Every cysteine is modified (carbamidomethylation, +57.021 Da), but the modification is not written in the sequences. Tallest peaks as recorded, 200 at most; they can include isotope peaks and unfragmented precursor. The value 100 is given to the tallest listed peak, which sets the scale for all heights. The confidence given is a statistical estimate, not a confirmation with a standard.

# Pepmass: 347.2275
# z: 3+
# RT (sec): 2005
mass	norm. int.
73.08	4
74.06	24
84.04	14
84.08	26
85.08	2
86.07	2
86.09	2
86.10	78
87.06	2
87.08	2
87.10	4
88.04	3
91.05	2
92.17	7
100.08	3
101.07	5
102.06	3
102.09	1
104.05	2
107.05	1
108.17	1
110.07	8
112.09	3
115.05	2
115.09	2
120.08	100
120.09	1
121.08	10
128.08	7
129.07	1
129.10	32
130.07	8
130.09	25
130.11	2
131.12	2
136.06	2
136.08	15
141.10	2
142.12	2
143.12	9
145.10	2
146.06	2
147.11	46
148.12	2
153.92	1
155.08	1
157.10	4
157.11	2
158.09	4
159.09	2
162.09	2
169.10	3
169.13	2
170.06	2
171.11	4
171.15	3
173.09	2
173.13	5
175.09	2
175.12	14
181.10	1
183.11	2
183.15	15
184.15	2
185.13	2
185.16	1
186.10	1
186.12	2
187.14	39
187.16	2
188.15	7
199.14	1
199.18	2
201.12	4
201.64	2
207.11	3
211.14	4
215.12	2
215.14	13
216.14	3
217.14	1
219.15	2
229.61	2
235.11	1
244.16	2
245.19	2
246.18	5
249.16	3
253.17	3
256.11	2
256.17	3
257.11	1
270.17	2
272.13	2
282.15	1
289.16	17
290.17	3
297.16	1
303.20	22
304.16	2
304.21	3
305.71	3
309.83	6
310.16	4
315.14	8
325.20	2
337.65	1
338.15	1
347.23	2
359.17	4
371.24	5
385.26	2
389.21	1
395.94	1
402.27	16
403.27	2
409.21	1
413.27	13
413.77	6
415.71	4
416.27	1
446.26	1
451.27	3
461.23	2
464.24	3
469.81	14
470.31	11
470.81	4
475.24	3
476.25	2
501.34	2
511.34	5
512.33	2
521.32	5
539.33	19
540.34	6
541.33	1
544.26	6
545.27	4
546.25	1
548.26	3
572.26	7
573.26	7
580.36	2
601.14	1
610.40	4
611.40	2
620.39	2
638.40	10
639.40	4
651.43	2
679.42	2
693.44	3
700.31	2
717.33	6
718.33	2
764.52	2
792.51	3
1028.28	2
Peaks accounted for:
ion	m/z
y1 +K	147.11
y1^2	74.06
y2 +V	246.18
y3 +G	303.20
y4 +V	402.27
y4^2	201.64
y5 +V	501.34
y8^2 +RPA	413.27
y9^2 +L	469.81
b2 +TL	215.14
b3 +R	371.24
b3^2	186.12
b5 +PA	539.33
b5^2	270.17
b6 +V	638.40
y1-H2O	129.10
y1-NH3	130.09
b4-NH3	451.27
b5-H2O	521.32
b6-H2O	620.39
a2	187.14
a5	511.34
a6	610.40
int PA-CO	141.10
int AV-CO	143.12
int VG	157.10
int PA	169.10
int AV	171.11
int VV-CO	171.15
int VV	199.14
int RPA	325.20
imm K-NH3	84.08
imm L/I	86.10
imm R-NH3	112.09
imm K-NH3 13C	85.08
imm L/I 13C	87.10
y1-H2O 13C	130.11
y1 13C	148.12
a2 13C	188.15
b2 13C	216.14
y3 13C	304.21
y4 13C	403.27
y8^2 13C	413.77
y9^2 13C	470.31
y9^2 13C2	470.81
a5 13C	512.33
b5 13C	540.34
Best hit: TLRPAVVGVK
Confidence: 0.99
PTMs: none; Calculated monoisotopic mass: 1038.6550 Da; Mass error: +5.5 ppm; Explained intensity: 52%; Bonds covered: 8 of 9; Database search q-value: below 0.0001; Order not shown by the fragments: P4-A5

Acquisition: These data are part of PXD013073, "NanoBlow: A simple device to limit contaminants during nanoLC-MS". The material is from Mus musculus. Whole mouse brain lysed in SDC, reduced/alkylated, trypsin digested, HLB-SPE cleanup; Easy-nLC 1000 with 7 cm C18-AQ column, 12 or 120 min gradients, Q Exactive positive mode, top-15 DDA HCD. Recorded for this sample: material: brain tryptic digest; dose: 100 ng peptide injected. Digestion was done with trypsin. MS instrument: Q Exactive | fragmentation: HCD.